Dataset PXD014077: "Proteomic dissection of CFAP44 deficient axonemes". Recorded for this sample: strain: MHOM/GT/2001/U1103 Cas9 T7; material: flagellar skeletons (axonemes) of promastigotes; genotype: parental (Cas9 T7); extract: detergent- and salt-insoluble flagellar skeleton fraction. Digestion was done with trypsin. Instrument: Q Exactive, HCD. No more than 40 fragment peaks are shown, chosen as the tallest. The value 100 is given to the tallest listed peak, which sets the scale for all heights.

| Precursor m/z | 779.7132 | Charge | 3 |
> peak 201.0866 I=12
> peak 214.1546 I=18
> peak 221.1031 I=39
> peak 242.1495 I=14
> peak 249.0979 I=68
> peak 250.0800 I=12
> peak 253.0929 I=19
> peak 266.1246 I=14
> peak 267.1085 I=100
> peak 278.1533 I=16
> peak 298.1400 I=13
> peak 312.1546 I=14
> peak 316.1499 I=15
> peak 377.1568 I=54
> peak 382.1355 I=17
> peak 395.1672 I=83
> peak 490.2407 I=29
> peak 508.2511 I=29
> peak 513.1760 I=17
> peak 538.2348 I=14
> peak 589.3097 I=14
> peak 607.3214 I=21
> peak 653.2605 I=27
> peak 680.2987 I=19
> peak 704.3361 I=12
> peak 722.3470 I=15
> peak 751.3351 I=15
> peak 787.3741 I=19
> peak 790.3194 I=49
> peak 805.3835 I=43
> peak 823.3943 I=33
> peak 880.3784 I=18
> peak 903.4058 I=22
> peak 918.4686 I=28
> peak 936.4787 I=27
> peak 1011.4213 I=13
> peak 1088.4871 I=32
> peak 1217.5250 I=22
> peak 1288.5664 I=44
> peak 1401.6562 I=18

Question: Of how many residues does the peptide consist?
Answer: Its length is 20 residues.

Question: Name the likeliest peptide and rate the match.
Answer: EHQIVDTLIAEGQLHDEMMK (confidence 99%)

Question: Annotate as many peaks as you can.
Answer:
y_2	278.1533
y_4	538.2348
y_5	653.2605
y_6	790.3194
y_7	903.4058
y_9	1088.4871
y_10	1217.5250
y_11	1288.5664
y_12	1401.6562
b_2	267.1085
b_3	395.1672
b_4	508.2511
b_5	607.3214
b_6	722.3470
b_7	823.3943
b_8	936.4787
b_2-H2O	249.0979
b_3-H2O	377.1568
b_4-H2O	490.2407
b_5-H2O	589.3097
b_6-H2O	704.3361
b_7-H2O	805.3835
b_8-H2O	918.4686
AE internal	201.0866
QI-CO internal	214.1546
QI internal	242.1495
HD internal	253.0929
HQ internal	266.1246
VDT-H2O internal	298.1400
VDT internal	316.1499
HDE internal	382.1355
HDEM internal	513.1760

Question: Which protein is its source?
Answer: Small ribosomal subunit protein uS5 (LMXM_19_0060, E9ARV7), residues 112 to 131 (other genes whose proteins hold it: 1).

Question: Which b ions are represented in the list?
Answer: b2, b3, b4, b5, b6, b7 and b8.